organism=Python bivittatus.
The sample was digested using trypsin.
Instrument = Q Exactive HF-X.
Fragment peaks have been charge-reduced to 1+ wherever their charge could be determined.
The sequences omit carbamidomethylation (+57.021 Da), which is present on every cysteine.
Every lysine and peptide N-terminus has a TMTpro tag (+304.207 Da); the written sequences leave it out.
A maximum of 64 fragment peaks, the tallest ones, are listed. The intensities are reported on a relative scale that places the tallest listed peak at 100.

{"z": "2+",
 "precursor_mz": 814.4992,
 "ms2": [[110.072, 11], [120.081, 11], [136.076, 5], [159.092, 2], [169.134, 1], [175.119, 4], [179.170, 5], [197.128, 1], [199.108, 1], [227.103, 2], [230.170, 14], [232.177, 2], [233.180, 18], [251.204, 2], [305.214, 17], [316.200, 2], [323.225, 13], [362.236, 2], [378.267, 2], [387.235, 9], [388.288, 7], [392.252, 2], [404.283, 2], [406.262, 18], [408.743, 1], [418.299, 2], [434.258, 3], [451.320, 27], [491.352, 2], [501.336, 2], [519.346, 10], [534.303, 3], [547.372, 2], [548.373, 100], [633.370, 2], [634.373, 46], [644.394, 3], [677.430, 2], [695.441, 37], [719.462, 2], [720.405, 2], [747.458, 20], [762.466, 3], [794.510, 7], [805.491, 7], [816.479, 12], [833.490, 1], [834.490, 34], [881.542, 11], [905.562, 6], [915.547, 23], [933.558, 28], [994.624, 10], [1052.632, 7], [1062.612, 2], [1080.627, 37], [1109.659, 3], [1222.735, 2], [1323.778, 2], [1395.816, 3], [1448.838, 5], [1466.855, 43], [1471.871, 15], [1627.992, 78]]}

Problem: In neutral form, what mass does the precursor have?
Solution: By the relation M = (m/z − 1.00728) × 2, M is 1626.984 Da.

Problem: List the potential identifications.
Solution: TLDLSVFPK
ID confidence: confident, 99%

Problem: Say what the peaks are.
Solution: y(2) (548.373) | precursor (1627.992) | b(3) (634.373) | b(7) (1080.627) | y(3) (695.441) | b(5) (834.490) | b(6) (933.558) | y(1) (451.320) | b(6)-H2O (915.547) | b(4) (747.458) | b(1) (406.262) | whole tag (305.214) | b(5)-H2O (816.479) | y(5) (881.542) | imm. F (120.081) | y(6) (994.624) | b(2) (519.346) | y(4) (794.510) | precursor-H2O^2 (805.491) | a(7) (1052.632) | a(6) (905.562) | y(7) (1109.659) | b(7)-H2O (1062.612) | a(1) (378.267) | a(4) (719.462) | y(8) (1222.735) | a(2) (491.352) | b(2)-H2O (501.336) | y(3)-H2O (677.430)

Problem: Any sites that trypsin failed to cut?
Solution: No missed sites.

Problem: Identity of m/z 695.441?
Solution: That's y(3) at m/z 695.441, in other words the last 3 residues (FPK), charge 1+.

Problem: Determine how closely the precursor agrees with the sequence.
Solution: m/z (calc) = 814.4994; error = -0.2 ppm.

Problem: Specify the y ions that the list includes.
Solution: y1, y2, y3, y4, y5, y6, y7 and y8.